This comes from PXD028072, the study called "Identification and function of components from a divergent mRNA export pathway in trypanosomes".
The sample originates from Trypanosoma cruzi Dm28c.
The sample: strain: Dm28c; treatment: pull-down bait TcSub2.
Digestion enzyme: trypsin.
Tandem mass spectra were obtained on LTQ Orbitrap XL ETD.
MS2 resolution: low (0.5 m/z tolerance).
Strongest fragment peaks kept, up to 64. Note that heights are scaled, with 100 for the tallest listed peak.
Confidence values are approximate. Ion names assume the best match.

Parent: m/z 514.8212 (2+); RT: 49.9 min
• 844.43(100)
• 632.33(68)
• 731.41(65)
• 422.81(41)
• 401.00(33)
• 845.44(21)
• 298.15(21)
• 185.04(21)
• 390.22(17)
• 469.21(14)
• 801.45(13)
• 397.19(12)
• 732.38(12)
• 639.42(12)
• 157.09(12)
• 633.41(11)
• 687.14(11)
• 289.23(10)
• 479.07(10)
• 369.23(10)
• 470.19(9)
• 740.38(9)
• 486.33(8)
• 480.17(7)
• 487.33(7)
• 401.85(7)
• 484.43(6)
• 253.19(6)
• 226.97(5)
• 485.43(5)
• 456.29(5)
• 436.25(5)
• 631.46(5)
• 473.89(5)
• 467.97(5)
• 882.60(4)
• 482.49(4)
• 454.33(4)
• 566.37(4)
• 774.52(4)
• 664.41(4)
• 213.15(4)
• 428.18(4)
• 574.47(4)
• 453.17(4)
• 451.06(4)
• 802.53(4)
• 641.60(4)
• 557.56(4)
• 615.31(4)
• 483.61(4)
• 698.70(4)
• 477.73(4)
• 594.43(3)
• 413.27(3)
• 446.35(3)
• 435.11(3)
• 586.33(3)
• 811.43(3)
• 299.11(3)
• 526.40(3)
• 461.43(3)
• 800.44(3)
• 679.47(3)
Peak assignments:
* 289.23 = y3
* 390.22 = y4
* 632.33 = y6
* 731.41 = y7
* 844.43 = y8
* 422.81 = y8 2+
* 185.04 = b2
* 298.15 = b3
* 397.19 = b4
* 526.40 = b5
* 639.42 = b6
* 740.38 = b7
* 811.43 = b8
* 882.60 = b9
* 486.33 = y5-NH3
* 615.31 = y6-NH3
* 157.09 = a2
* 369.23 = a4
* 633.41 = y6 iso1
* 732.38 = y7 iso1
* 845.44 = y8 iso1
Top hit: AILVELTAAK
Match confidence: 99%
Modifications: none | Theoretical neutral mass: 1027.6277 Da | Precursor error: +0.1 ppm | From protein: Splicing factor 3B subunit 1 (TCDM_06414, V5BGS5) | Residues: 706-715 | Organism: Trypanosoma cruzi